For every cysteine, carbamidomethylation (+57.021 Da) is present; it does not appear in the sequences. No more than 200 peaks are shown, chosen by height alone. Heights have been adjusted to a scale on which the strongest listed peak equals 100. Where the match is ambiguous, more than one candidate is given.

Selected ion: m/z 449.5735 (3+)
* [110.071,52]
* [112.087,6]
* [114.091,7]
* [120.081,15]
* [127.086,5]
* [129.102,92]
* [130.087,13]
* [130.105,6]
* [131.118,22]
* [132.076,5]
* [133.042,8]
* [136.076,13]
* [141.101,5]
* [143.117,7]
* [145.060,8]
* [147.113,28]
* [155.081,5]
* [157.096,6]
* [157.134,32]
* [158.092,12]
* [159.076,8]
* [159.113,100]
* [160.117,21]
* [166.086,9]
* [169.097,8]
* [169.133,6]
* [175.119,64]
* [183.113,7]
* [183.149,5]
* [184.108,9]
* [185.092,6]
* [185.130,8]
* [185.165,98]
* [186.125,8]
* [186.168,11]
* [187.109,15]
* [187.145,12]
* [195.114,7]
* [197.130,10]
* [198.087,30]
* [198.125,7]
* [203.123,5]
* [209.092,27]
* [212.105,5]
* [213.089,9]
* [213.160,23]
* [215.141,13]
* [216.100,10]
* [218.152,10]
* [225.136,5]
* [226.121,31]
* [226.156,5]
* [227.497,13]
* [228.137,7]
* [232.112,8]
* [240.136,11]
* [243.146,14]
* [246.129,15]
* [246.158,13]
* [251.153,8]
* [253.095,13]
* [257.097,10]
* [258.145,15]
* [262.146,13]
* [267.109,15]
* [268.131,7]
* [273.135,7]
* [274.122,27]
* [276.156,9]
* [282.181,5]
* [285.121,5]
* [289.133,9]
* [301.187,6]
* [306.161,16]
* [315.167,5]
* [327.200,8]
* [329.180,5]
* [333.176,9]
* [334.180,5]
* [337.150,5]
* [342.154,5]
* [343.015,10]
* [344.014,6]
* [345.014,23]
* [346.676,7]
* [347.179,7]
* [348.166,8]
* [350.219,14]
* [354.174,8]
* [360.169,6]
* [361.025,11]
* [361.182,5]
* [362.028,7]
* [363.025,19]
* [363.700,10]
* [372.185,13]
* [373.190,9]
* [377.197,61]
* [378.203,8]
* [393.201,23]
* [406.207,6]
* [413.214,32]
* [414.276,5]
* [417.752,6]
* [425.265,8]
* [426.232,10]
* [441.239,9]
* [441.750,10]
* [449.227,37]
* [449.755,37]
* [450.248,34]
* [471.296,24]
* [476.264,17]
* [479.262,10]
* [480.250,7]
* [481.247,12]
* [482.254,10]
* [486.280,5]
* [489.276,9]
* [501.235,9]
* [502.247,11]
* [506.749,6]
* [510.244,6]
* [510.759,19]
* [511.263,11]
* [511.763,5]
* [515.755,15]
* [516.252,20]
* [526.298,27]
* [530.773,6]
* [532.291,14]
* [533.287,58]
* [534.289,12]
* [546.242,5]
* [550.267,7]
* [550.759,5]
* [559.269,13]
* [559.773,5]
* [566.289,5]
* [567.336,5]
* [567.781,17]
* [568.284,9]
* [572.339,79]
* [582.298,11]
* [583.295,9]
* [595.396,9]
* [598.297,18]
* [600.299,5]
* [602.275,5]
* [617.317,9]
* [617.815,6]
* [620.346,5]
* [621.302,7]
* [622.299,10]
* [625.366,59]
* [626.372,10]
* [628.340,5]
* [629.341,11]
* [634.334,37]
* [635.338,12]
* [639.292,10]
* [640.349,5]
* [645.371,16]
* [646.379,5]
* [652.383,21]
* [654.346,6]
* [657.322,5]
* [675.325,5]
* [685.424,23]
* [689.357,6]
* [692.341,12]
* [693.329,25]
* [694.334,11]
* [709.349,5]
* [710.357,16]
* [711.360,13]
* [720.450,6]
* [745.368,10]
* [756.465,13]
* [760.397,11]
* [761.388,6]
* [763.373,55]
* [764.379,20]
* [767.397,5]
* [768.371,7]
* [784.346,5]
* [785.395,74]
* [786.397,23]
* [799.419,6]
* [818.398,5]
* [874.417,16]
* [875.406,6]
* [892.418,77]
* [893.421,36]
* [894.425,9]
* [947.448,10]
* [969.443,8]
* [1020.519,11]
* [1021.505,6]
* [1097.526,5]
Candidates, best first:
#1 LVNKEETGVAMR, very strong
Formula: C56H99N17O19S; Explained intensity: 28%; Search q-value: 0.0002
Peak identities:
imm R-NH3: 112.087
y1-NH3: 158.092
y1: 175.119
a2: 185.165
a2 M+1: 186.168
b2: 213.160
int. TGV-H2O: 240.136
int. TGV: 258.145
y2-NH3: 289.133
y2: 306.161
b3: 327.200
int. TGVA: 329.180
y3-NH3: 360.169
int. NKE: 372.185
y3: 377.197
y3 M+1: 378.203
y4: 476.264
y9-NH3++: 502.247
y9++: 510.759
y9++ M+1: 511.263
y9++ M+2: 511.763
y5: 533.287
y5 M+1: 534.289
y10-NH3++: 559.269
y10-NH3++ M+1: 559.773
y10++: 567.781
y10++ M+1: 568.284
y11++: 617.317
y11++ M+1: 617.815
y6: 634.334
y6 M+1: 635.338
y7-H2O: 745.368
y7: 763.373
y7 M+1: 764.379
y8-H2O: 874.417
y8: 892.418
y8 M+1: 893.421
y8 M+2: 894.425
y9: 1020.519

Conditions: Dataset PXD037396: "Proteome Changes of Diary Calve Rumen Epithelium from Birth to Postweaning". The sample under study is from Bos taurus. Conditions of this sample: strain: Holstein; material: rumen epithelium. Protein digestion was performed with trypsin. The fragmentation method was HCD, and the measurements were made on Q Exactive HF.